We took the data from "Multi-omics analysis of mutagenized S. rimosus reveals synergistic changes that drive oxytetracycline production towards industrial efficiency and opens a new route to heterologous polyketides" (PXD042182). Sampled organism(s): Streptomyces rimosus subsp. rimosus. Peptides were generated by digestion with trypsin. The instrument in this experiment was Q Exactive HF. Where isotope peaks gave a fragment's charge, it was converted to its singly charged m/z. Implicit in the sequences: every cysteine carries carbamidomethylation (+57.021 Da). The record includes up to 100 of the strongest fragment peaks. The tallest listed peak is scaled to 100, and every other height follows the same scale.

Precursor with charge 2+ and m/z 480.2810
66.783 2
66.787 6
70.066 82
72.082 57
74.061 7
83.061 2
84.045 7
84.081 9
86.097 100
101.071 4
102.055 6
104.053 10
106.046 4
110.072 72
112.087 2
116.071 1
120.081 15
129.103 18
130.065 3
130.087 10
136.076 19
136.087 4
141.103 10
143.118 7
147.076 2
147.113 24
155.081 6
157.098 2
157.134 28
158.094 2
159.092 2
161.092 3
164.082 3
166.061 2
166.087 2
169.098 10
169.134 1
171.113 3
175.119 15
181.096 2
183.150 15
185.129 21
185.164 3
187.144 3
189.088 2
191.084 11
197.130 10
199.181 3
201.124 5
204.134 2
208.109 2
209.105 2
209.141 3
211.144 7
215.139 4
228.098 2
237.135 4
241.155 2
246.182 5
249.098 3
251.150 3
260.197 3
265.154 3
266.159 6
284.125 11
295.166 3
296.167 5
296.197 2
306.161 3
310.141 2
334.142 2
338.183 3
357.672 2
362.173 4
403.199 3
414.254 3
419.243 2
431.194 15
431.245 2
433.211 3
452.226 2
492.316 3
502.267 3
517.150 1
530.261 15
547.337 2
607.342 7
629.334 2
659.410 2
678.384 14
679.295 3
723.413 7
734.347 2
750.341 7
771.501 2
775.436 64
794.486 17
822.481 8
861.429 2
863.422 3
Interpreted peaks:
- y1 +K, 147.113
- y2 +V, 246.182
- y4 +FV, 492.316
- y5 +D, 607.342
- y6 +A, 678.384
- y7 +P, 775.436
- b2 +LA, 185.129
- y1-H2O, 129.103
- y1-NH3, 130.087
- a2, 157.134
- int AP-CO, 141.103
- int AP, 169.098
- int PAD, 284.125
- int ADF, 334.142
- int DFV, 362.173
- int PADF, 431.194
- int ADFV, 433.211
- int PADFV, 530.261
- int PADFVV, 629.334
- imm P, 70.066
- imm V, 72.082
- imm K-NH3, 84.081
- imm L/I, 86.097
- imm F, 120.081
Peptide matches: {"LAPADFVVK": "secure, 99%"}
Mass error: -1.4 ppm
Explained intensity: 58%
Bonds covered: 6 of 8
Source protein: Riboflavin biosynthesis protein (ribF, A0ABY3YY44)
Location: 101-109
Organism: Streptomyces rimosus
Measured neutral mass: 958.547 Da
Order taken from the database: L1-A2, F6-V7